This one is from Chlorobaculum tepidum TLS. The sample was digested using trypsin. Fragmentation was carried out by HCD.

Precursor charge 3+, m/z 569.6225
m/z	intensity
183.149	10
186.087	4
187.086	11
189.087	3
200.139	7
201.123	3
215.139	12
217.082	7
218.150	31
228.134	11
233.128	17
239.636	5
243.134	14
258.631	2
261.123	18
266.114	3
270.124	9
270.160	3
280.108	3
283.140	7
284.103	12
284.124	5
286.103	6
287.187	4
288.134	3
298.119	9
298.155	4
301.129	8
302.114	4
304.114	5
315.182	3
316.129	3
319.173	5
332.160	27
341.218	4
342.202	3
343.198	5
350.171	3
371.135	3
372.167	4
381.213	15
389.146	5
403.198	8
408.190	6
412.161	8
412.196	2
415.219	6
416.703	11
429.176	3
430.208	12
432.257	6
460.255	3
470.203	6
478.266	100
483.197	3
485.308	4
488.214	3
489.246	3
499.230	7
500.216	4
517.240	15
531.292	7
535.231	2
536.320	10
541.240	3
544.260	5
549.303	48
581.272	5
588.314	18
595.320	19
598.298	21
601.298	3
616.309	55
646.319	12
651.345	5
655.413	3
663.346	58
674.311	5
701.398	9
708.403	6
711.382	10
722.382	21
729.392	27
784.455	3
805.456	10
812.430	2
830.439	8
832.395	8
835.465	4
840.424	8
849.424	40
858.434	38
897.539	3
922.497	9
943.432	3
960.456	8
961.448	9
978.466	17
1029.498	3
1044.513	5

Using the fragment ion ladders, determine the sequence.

At charge 3+, a precursor m/z of 569.6225 gives a neutral mass of 1705.846 Da.

y series, C-terminal residue first, counted from water plus a proton (19.018):
y2 218.150: +199.132 = tentatively A + K, order unknown
y3 381.213: +163.063 = Y
y4 478.266: +97.053 = P
y5 549.303: +71.037 = A
y6 663.346: +114.043 = N
y7 849.424: +186.078 = W
y8 978.466: +129.042 = E
Remainder from the last y ion to MH+: 728.39 = a gap, not read here

b ladder (N-terminus first), start = proton (1.007):
b2 315.182: +314.175 = tentatively K + W, order unknown
b3 430.208: +115.026 = D
b4 517.240: +87.032 = S
b5 616.309: +99.069 = V
b6 729.392: +113.083 = L/I
b7 858.434: +129.042 = E
b8 1044.513: +186.079 = W

From these steps alone: [314.175]DSVLEWNAPY[199.132]. L stands for leucine or isoleucine, which have the same mass.

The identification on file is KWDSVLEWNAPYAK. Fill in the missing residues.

The gap of 314.175 is KW, calculated 314.174.
The gap of 199.132 is AK, calculated 199.132.
Peptide mass: 1705.846 Da (calculated).

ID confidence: 99%
Interpreted peaks: 186.087 -> internal NA, 200.139 -> y2-H2O, 201.123 -> y2-NH3, 215.139 -> internal LE-CO, 218.150 -> y2, 233.128 -> internal PY-CO, 239.636 -> y4^2, 243.134 -> internal LE, 261.123 -> internal PY, 283.140 -> internal NAP, 287.187 -> a2, 288.134 -> internal EW-CO, 298.119 -> internal EW-H2O, 298.155 -> b2-NH3, 301.129 -> internal WN, 302.114 -> internal WD, 315.182 -> b2, 316.129 -> internal EW, 332.160 -> internal APY, 342.202 -> internal VLE, 371.135 -> internal WDS-H2O, 372.167 -> internal WNA, 381.213 -> y3, 389.146 -> internal WDS, 403.198 -> internal APYA, 412.196 -> b3-H2O, 415.219 -> internal DSVL, 416.703 -> y7-NH3^2, 430.208 -> b3, 460.255 -> y4-H2O, 478.266 -> y4, 488.214 -> internal WDSV, 489.246 -> a4, 499.230 -> b4-H2O, 500.216 -> b4-NH3, 517.240 -> b4, 549.303 -> y5, 588.314 -> a5, 598.298 -> b5-H2O, 616.309 -> b5, 646.319 -> y6-NH3, 663.346 -> y6, 701.398 -> a6, 711.382 -> b6-H2O, 729.392 -> b6, 830.439 -> a7, 832.395 -> y7-NH3, 840.424 -> b7-H2O, 849.424 -> y7, 858.434 -> b7, 960.456 -> y8-H2O, 961.448 -> y8-NH3, 978.466 -> y8, 1044.513 -> b8